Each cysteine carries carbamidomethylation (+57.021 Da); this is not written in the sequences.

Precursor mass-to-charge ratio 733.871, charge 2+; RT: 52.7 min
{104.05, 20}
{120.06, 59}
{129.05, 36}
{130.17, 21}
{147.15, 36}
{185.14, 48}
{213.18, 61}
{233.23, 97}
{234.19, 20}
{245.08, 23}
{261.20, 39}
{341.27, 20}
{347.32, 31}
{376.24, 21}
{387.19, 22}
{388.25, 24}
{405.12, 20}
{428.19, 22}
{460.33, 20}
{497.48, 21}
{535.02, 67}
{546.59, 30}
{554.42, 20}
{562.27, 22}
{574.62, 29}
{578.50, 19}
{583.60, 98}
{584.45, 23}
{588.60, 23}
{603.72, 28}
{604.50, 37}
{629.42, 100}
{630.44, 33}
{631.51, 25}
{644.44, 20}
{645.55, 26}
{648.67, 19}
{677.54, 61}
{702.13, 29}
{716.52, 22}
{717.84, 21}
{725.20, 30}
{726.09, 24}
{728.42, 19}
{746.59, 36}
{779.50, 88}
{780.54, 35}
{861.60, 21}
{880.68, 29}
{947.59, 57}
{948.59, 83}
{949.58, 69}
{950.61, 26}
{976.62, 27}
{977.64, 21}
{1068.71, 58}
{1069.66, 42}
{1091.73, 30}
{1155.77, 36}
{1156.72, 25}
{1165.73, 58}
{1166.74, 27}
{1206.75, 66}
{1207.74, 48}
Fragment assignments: 120.06 -> imm F | 129.05 -> y1-H2O | 147.15 -> y1 | 233.23 -> a2 | 261.20 -> b2 | 347.32 -> y3 | 376.24 -> b3 | 460.33 -> y4 | 546.59 -> y10++ | 588.60 -> y5 | 645.55 -> y6 | 677.54 -> y12++ | 725.20 -> parent-H2O++ | 746.59 -> y7 | 861.60 -> y8 | 976.62 -> y9 | 977.64 -> y9 iso1 | 1091.73 -> y10 | 1206.75 -> y11 | 1207.74 -> y11 iso1
Best match: LFDDDDTGKISLK, secure
Molecular formula: C64H103N15O24; Monoisotopic mass: 1465.7300 Da; Bonds covered: 11 of 12; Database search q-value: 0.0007; Taxon: Toxoplasma gondii; Precursor neutral mass: 1465.727 Da; Order not fixed by the main ion series: S11-L12

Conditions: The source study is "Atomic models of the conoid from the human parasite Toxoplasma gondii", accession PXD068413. Source organism: Toxoplasma gondii. The protein sample was treated with trypsin for digestion. Spectra from Orbitrap Eclipse. MS2 resolution: low (0.5 m/z tolerance).